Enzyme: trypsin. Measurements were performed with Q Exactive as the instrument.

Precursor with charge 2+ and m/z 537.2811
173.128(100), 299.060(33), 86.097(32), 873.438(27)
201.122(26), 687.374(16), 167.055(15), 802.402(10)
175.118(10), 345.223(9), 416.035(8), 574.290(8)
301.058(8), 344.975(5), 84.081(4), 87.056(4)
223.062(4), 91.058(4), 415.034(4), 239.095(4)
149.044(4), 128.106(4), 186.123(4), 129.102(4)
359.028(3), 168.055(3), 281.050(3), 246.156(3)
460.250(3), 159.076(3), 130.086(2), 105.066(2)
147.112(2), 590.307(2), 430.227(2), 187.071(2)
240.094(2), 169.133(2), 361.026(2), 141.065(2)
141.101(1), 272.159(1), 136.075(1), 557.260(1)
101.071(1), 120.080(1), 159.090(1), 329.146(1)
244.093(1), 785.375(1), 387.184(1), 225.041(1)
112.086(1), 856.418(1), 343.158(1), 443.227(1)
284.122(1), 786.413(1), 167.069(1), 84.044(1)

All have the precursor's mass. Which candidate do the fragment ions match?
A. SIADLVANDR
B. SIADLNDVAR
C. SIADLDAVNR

SIADLNDVAR (B). Ion types: b and y; matched: 8 for A, 11 for B and 8 for C.

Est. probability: 99%
Interpreted peaks:
175.12 y1+ +R
246.16 y2+ +A
345.22 y3+ +V
460.25 y4+ +D
574.29 y5+ +N
687.37 y6+ +L
802.40 y7+ +D
873.44 y8+ +A
201.12 b2+ +SI
272.16 b3+ +A
387.18 b4+ +D
443.23 y4-NH3+
557.26 y5-NH3+
785.38 y7-NH3+
856.42 y8-NH3+
173.13 a2+
159.08 internal AD-CO
187.07 internal AD
329.15 internal NDV
343.16 internal DLN
86.10 Imm-L/I
87.06 Imm-N
112.09 Imm-R-NH3